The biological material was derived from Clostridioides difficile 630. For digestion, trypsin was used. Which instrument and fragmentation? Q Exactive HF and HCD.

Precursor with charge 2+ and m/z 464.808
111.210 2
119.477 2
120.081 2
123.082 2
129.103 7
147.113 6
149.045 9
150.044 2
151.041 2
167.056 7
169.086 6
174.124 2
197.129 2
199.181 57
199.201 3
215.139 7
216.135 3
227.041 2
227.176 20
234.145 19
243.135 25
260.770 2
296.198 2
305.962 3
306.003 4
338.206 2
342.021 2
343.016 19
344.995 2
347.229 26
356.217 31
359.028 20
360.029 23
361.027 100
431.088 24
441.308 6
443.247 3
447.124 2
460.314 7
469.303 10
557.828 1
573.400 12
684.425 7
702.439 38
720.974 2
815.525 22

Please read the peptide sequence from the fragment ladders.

The neutral mass calculated from the precursor m/z 464.808 and charge 2+ is 927.601 Da.

y ladder (C-terminus first), start = water + proton (19.018):
y1 147.113: +128.095 = K
y2 234.145: +87.032 = S
y3 347.229: +113.084 = L/I
y4 460.314: +113.085 = L/I
y5 573.400: +113.086 = L/I
y6 702.439: +129.039 = E
y7 815.525: +113.086 = L/I
Gap between the last y ion and the whole peptide (MH+): 113.08 = L/I

b series, reading in from the N-terminus, initial value a proton (1.007):
b2 227.176: +226.169 = a gap consistent with L/I + L/I
b3 356.217: +129.041 = E
b4 469.303: +113.086 = L/I

The sequence assigned to this spectrum is ILELILSK, and its computed mass is 927.600 Da. The mass differences alone cannot distinguish L from I.

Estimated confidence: 0.99
Interpreted peaks: 129.10 y1-H2O | 147.11 y1 | 199.18 a2 | 215.14 internal-LE-CO | 216.14 y2-H2O | 227.18 b2 | 234.15 y2 | 243.14 internal-LE | 338.21 b3-H2O | 347.23 y3 | 356.22 b3 | 441.31 a4 | 460.31 y4 | 469.30 b4 | 573.40 y5 | 684.43 y6-H2O | 702.44 y6 | 815.53 y7